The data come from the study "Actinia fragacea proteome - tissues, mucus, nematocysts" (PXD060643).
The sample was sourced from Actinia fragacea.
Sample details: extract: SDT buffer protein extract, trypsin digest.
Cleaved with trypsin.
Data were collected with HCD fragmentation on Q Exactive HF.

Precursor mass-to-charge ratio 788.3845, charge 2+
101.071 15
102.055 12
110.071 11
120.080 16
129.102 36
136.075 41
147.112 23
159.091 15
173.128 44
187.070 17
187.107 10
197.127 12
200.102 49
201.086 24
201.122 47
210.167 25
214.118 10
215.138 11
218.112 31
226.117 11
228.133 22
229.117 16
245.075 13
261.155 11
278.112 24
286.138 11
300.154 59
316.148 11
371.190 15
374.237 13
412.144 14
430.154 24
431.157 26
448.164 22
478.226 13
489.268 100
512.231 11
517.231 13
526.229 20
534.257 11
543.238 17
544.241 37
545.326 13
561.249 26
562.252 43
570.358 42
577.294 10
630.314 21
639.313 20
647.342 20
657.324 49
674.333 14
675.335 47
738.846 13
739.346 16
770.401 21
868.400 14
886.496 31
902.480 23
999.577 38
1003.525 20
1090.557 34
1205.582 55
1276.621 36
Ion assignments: y1 147.11; y5 545.33; y8 902.48; y9 1003.53; y10 1090.56; y11 1205.58; y12 1276.62; b2 187.07; b3 300.15; b4 371.19; y1-H2O 129.10; int. GEV 286.14; E immonium 102.06
Sequence: ADLADSTDELGEVIK
Probability: 0.99
Calculated mass: 1574.7675 Da
Precursor error: -8.3 ppm
Source protein: Protein SET-like (LOC116305525, A0A6P8IW64)
Protein positions: 191-205
Termini: one end was not made by the enzyme